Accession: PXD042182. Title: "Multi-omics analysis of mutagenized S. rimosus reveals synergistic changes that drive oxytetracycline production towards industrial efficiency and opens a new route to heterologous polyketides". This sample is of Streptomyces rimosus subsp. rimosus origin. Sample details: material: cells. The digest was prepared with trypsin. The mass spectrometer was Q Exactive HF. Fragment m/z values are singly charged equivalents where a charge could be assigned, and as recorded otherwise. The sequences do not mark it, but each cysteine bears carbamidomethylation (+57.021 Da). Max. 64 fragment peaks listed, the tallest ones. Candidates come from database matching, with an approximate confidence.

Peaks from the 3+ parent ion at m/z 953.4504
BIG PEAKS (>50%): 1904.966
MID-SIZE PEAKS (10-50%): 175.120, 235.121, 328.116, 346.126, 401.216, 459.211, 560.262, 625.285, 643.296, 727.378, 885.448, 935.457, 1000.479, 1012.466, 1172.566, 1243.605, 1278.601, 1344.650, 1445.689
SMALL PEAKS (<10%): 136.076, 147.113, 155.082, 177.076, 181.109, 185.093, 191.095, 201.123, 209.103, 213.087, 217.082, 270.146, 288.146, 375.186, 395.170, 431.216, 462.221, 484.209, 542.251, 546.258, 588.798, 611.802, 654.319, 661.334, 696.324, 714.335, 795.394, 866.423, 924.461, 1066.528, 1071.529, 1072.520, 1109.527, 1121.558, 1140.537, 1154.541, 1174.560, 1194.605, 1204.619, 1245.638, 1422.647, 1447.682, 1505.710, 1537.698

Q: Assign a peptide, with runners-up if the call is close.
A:
1. HPAGPGHTEAGPLVDGSPDAEAVAYAEDK [high, 99%]

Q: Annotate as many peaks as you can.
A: 136.076: Y immonium; 147.113: y1; 235.121: b2; 288.146: b3-H2O; 462.221: y4; 484.209: int(PDAEA); 546.258: b12-H2O(2+); 611.802: b13(2+); 625.285: y5; 654.319: b7; 661.334: b14(2+); 696.324: y6; 795.394: y7; 866.423: y8; 1012.466: b11; 1066.528: y10; 1109.527: b12; 1278.601: y12; 1422.647: y14; 1537.698: y15

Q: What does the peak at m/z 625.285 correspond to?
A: m/z: 625.285 | Ion: y5 | Description: the last 5 residues (YAEDK), charge 1+

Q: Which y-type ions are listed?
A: y1, y4, y5, y6, y7, y8, y10, y12, y14 and y15.